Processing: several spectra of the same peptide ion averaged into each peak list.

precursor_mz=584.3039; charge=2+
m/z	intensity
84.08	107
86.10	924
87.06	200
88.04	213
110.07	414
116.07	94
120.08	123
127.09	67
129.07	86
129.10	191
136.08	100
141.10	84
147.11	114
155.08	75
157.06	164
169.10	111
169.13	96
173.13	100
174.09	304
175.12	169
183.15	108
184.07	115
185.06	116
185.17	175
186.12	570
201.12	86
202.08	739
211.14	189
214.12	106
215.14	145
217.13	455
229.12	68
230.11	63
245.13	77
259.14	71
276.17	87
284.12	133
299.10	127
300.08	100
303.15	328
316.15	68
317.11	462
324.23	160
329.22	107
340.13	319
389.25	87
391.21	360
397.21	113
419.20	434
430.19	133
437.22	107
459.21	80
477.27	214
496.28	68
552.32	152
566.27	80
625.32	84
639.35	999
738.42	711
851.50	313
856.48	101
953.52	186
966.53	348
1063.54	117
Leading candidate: NSDLVSYITR
Assignment confidence: almost certain
Next best: none
Formula: C50H82N14O18; Monoisotopic mass: 1166.5932 Da; Cleavages seen: 8 of 9; Residues the ladder does not order: N1-S2
Peak annotations:
84.08	107	n/a
86.10	924	Imm-L/I
87.06	200	a1
88.04	213	Imm-D
110.07	414	n/a
116.07	94	n/a
120.08	123	n/a
127.09	67	n/a
129.07	86	n/a
129.10	191	n/a
136.08	100	Imm-Y
141.10	84	n/a
147.11	114	n/a
155.08	75	n/a
157.06	164	n/a
169.10	111	n/a
169.13	96	n/a
173.13	100	n/a
174.09	304	a2
175.12	169	y1
183.15	108	n/a
184.07	115	b2-H2O
185.06	116	b2-NH3
185.17	175	n/a
186.12	570	n/a
201.12	86	DL-CO internal
202.08	739	b2
211.14	189	n/a
214.12	106	n/a
215.14	145	IT internal
217.13	455	n/a
229.12	68	DL internal
230.11	63	n/a
245.13	77	n/a
259.14	71	y2-NH3
276.17	87	y2
284.12	133	n/a
299.10	127	b3-H2O
300.08	100	b3-NH3
303.15	328	n/a
316.15	68	SDL internal
317.11	462	b3
324.23	160	n/a
329.22	107	n/a
340.13	319	n/a
389.25	87	y3
391.21	360	n/a
397.21	113	n/a
419.20	434	n/a
430.19	133	b4
437.22	107	n/a
459.21	80	n/a
477.27	214	n/a
496.28	68	n/a
552.32	152	y4
566.27	80	n/a
625.32	84	n/a
639.35	999	y5
738.42	711	y6
851.50	313	y7
856.48	101	n/a
953.52	186	n/a
966.53	348	y8
1063.54	117	n/a

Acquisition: The sample material stems from Escherichia coli. Fragmentation was carried out by HCD.